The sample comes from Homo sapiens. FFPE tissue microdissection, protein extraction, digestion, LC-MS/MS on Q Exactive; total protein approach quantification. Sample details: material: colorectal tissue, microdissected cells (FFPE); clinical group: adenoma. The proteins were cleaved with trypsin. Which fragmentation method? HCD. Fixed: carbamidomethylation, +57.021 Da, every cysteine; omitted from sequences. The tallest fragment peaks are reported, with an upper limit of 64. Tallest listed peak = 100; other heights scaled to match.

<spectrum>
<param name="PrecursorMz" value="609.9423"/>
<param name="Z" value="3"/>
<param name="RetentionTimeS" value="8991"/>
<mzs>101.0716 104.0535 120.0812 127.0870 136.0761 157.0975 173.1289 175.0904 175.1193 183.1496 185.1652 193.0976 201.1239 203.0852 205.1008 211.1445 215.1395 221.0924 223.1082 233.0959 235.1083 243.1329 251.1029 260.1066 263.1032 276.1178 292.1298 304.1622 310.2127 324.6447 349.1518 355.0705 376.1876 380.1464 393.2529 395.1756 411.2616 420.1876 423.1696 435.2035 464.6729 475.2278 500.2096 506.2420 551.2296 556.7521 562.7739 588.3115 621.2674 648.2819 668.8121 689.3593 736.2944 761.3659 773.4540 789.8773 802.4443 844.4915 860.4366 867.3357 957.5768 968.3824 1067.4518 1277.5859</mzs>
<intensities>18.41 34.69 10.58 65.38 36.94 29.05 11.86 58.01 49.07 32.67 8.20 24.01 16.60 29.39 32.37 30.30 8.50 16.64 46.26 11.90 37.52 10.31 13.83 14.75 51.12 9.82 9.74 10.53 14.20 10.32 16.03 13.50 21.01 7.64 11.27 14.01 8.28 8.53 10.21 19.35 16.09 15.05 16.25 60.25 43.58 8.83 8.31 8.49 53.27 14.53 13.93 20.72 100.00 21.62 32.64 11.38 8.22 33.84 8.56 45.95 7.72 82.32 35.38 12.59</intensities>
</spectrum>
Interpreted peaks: y1 +R at 175.1193, y2 +E at 304.1622, y3 +M at 435.2035, y4 +A at 506.2420, y5 +D at 621.2674, y6 +D at 736.2944, y7 +M at 867.3357, y8 +T at 968.3824, y9 +V at 1067.4518, y11 +PL at 1277.5859, b2 +AM at 203.0852, b3 +G at 260.1066, b4 +Y at 423.1696, b5 +Q at 551.2296, b6 +P at 648.2819, b7 +L at 761.3659, b8 +V at 860.4366, a2 at 175.0904, a4 at 395.1756, int VT-CO at 173.1289, int PL-CO at 183.1496, int GY-CO at 193.0976, int VT at 201.1239, int TM-CO at 205.1008, int PL at 211.1445, int GY at 221.0924, int TM at 233.0959, int YQ at 292.1298, int PLV at 310.2127, int GYQ at 349.1518, int PLVT at 411.2616, immonium Q at 101.0716, immonium M at 104.0535, immonium Y at 136.0761
Best candidate: AMGYQPLVTMDDAMER (confidence 0.99)
PTMs: none
Monoisotopic mass: 1826.8001 Da
Share of listed intensity explained: 64%
Cleavages seen: 14 of 15
Organism: Homo sapiens
Neutral mass: 1826.805 Da
Stretches of unproven order: A1-M2